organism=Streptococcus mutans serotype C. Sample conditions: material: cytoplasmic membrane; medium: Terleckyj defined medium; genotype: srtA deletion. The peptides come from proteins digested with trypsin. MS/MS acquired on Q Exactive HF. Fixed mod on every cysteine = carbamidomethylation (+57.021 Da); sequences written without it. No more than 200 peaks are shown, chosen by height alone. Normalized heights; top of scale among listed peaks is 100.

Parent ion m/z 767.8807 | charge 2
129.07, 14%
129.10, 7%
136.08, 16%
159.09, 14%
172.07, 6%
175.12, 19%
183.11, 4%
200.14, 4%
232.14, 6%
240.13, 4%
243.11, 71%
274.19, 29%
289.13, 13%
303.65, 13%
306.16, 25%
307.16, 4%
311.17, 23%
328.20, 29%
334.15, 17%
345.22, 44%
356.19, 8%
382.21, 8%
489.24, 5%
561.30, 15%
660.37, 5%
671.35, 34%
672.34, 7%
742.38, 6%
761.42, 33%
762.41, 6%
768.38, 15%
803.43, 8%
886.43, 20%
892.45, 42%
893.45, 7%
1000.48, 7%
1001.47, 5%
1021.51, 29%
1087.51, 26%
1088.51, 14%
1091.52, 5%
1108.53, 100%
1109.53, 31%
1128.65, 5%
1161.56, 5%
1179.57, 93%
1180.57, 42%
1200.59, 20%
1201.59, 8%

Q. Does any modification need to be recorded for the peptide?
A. No modification to report.

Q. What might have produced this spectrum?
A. AGNIASEMTVTDLGR, near certain

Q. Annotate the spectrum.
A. 129.07 is b2, 172.07 is GN internal, 175.12 is y1, 232.14 is y2, 243.11 is b3, 328.20 is y3-NH3, 345.22 is y3, 356.19 is b4, 561.30 is y5, 660.37 is y6, 761.42 is y7, 892.45 is y8, 893.45 is y8 iso1, 1021.51 is y9, 1091.52 is y10-NH3, 1108.53 is y10, 1109.53 is y10 iso1, 1161.56 is y11-H2O, 1179.57 is y11, 1180.57 is y11 iso1
Likely interfering peptide: WFLSNGSAPGQDVR [z=2] - 274.19 is y2, 334.15 is b2, 671.35 is y6, 742.38 is y7, 886.43 is y9, 1000.48 is y10, 1087.51 is y11